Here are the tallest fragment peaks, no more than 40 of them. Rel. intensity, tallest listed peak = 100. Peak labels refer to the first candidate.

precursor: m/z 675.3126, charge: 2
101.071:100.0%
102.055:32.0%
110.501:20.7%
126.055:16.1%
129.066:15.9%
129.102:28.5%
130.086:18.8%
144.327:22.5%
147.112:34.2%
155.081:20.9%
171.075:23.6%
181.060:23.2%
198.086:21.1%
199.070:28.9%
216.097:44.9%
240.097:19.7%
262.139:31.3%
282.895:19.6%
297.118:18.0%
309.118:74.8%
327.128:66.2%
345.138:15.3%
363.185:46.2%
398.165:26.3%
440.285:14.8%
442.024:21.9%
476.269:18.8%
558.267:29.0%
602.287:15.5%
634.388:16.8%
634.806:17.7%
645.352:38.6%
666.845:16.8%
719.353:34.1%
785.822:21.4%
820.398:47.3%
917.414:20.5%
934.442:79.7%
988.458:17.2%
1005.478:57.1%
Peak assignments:
mz,ion
147.112,y1
262.139,y2
363.185,y3
476.269,y4
719.353,y6
820.398,y7
934.442,y8
1005.478,y9
345.138,b3
129.102,y1-H2O
130.086,y1-NH3
917.414,y8-NH3
988.458,y9-NH3
558.267,y10-H2O^2
199.070,b2-H2O
327.128,b3-H2O
398.165,b4-H2O
102.055,a1
198.086,int SQ-H2O
216.097,int SQ
101.071,Q immonium
Peptide matches:
1) ESQANTENLTDK (confidence 0.99)
PTMs: none; Chemical formula: C53H88N16O25; Theoretical neutral mass: 1348.6107 Da; Error: -0.0 ppm; Intensity explained: 65%; Backbone bonds with an ion: 8 of 11; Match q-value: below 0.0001; Taxon: Sparus aurata; Observed mass: 1348.611 Da; Residues the ladder does not order: E1-Q3, E7-N8

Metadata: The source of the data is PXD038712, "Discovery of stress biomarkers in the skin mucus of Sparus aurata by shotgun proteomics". Organism(s): Sparus aurata. Experimental condition: material: skin mucus; treatment: hypoxia. Digest: trypsin. Mass spectrometer: Q Exactive.